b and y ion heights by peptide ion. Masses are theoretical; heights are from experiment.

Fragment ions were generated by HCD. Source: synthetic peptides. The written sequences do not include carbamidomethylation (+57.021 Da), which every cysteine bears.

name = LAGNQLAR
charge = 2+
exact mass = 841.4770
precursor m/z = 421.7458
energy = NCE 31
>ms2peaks
729.400=579 y7+
658.363=999 y6+
601.342=67 y5+
487.299=75 y4+
365.204=27 y7++
359.240=101 y3+
301.174=17 y5++
246.156=99 y2+
242.150=31 b3+
185.128=238 b2+
175.119=199 y1+

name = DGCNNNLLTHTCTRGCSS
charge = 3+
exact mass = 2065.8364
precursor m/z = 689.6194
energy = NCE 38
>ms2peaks
1279.552=205 y11+
1166.468=703 y10+
1065.420=599 y9+
928.361=999 y8+
827.313=508 y7+
753.843=92 y13++
696.822=116 y12++
667.283=214 y6+
640.280=346 y11++
583.737=361 y10++
566.235=112 y5+
533.214=559 y9++
333.086=227 b3+
193.082=136 y2+
173.056=332 b2+
106.050=287 y1+

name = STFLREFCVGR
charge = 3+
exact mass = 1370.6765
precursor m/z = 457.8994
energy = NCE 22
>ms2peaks
1041.482=2 b8+
881.452=3 b7+
767.350=3 y6+
734.383=6 b6+
642.830=58 y10++
638.308=7 y5+
605.341=2 b5+
592.306=999 y9++
521.245=3 b8++
518.771=241 y8++
491.239=34 y4+
462.229=71 y7++
449.239=3 b4+
441.229=2 b7++
367.695=3 b6++
336.155=9 b3+
331.209=32 y3+
319.658=4 y5++
303.174=2 b5++
246.123=7 y4++
232.140=17 y2+
189.087=142 b2+
175.119=3 y1+
166.108=1 y3++

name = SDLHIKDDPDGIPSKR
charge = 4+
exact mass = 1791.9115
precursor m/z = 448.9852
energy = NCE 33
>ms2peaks
1193.543=18 b11+
1021.495=4 b9+
984.511=4 y9+
924.442=58 b8+
869.484=19 y8+
809.415=16 b7+
772.431=43 y7+
739.392=5 y13++
694.388=5 b6+
670.862=17 y12++
657.404=53 y6+
653.817=8 b12++
600.383=7 y5+
597.275=157 b11++
568.765=34 b10++
566.293=74 b5+
550.273=12 y10++
530.958=9 y14+++
511.251=34 b9++
493.263=26 y13+++
492.759=5 y9++
487.299=999 y4+
462.725=77 b8++
453.209=118 b4+
435.246=102 y8++
405.211=13 b7++
398.519=5 b11+++
390.246=241 y3+
386.719=16 y7++
379.512=5 b10+++
367.184=4 y10+++
329.206=12 y6++
316.150=6 b3+
303.214=41 y2+
300.695=6 y5++
290.500=31 y8+++
258.149=21 y7+++
244.153=443 y4++
203.066=59 b2+
195.627=4 y3++
175.119=160 y1+

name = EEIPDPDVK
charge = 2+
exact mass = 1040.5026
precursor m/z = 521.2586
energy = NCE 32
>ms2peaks
912.467=6 y8+
783.425=122 y7+
670.341=985 y6+
573.288=88 y5+
458.261=999 y4+
392.216=17 y7++
372.177=24 b3+
361.208=24 y3+
335.674=290 y6++
259.092=677 b2+
246.181=366 y2+
147.113=54 y1+

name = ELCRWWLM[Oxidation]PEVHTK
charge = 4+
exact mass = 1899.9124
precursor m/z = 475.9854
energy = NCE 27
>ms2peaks
970.503=29 y8+
931.424=18 b6+
857.419=84 y7+
745.345=10 b5+
710.383=999 y6+
613.330=51 y5+
578.795=38 y9++
553.603=18 y12+++
522.758=12 b7++
500.259=32 y11+++
485.755=100 y8++
484.288=119 y4+
429.213=172 y7++
385.219=63 y3+
355.695=278 y6++
324.172=31 y8+++
248.160=56 y2+
243.134=14 b2+
242.648=22 y4++
237.466=7 y6+++
147.113=34 y1+

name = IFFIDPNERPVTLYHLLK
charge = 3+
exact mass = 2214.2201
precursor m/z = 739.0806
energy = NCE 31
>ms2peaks
1083.656=31 y9+
1051.575=174 y17++
978.041=662 y16++
921.981=31 b15++
904.507=270 y15++
853.451=24 b14++
847.965=253 y14++
790.451=999 y13++
673.403=22 y5+
620.382=26 y10++
510.340=106 y4+
408.228=132 b3+
373.281=99 y3+
261.160=606 b2+
260.197=75 y2+
147.113=122 y1+

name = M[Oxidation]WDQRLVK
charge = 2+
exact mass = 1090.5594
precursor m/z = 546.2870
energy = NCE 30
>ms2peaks
945.461=432 b7+
944.531=167 y7+
846.393=236 b6+
758.452=651 y6+
733.309=96 b5+
643.425=508 y5+
515.366=83 y4+
472.769=92 y7++
423.700=279 b6++
367.158=205 b5++
334.122=142 b2+
322.216=118 y5++
246.181=184 y2+
147.113=999 y1+

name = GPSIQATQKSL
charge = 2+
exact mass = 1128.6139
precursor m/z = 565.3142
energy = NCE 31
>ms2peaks
998.527=58 b10+
975.547=341 y9+
911.495=71 b9+
888.515=270 y8+
783.400=97 b8+
775.431=675 y7+
655.341=66 b7+
647.372=561 y6+
576.335=315 y5+
554.293=79 b6+
536.803=87 y10++
499.767=77 b10++
483.256=219 b5+
475.287=133 y4+
355.198=188 b4+
347.229=579 y3+
242.114=999 b3+
219.134=326 y2+
155.081=604 b2+
132.102=110 y1+

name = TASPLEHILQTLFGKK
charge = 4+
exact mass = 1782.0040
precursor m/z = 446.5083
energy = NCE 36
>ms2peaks
1047.656=65 y9+
934.572=205 y8+
849.446=45 b8+
821.488=201 y7+
762.451=58 y13++
713.924=53 y12++
693.429=245 y6+
592.861=112 y10++
592.382=180 y5+
479.298=999 y4+
332.229=395 y3+
275.208=187 y2+
260.124=56 b3+
240.152=38 y4++
173.092=598 b2+
147.113=245 y1+

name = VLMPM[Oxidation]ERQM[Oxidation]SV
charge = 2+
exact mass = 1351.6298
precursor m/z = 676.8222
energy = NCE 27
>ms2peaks
1148.526=11 b9+
1140.485=235 y9+
1009.444=877 y8+
1001.491=13 b8+
912.391=48 y7+
765.356=43 y6+
636.313=27 y5+
627.288=26 y10++
618.283=41 b10++
570.746=370 y9++
505.226=999 y8++
456.699=11 y7++
352.154=10 y3+
344.200=49 b3+
213.160=687 b2+
205.118=26 y2+

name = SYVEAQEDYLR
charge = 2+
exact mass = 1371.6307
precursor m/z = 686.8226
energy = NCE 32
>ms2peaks
1285.606=5 y10+
1122.543=510 y9+
1023.474=999 y8+
894.432=857 y7+
823.394=383 y6+
807.352=12 b7+
695.336=275 y5+
678.309=18 b6+
566.293=173 y4+
561.775=14 y9++
550.251=20 b5+
512.241=4 y8++
479.214=53 b4+
451.266=241 y3+
447.719=13 y7++
412.201=8 y6++
350.171=177 b3+
288.203=59 y2+
251.103=927 b2+
175.119=149 y1+

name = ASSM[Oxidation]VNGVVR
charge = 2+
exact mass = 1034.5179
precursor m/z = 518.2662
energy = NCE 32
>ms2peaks
964.488=26 y9+
877.456=166 y8+
790.424=146 y7+
643.389=939 y6+
544.320=999 y5+
492.212=25 b5+
482.748=29 y9++
439.232=82 y8++
430.277=310 y4+
395.716=89 y7++
393.144=65 b4+
373.256=38 y3+
274.187=140 y2+
246.108=21 b3+
175.119=198 y1+
159.076=123 b2+

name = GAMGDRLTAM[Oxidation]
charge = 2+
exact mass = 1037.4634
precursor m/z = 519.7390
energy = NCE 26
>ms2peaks
910.412=331 y8+
873.425=446 b9+
802.388=335 b8+
779.372=999 y7+
722.350=142 y6+
701.340=136 b7+
607.323=57 y5+
588.256=51 b6+
491.228=38 y9++
455.710=687 y8++
451.222=27 y4+
437.216=16 b9++
432.155=18 b5+
390.189=14 y7++
338.138=95 y3+
317.128=31 b4+
260.106=58 b3+
237.090=366 y2+
166.053=538 y1+
129.066=95 b2+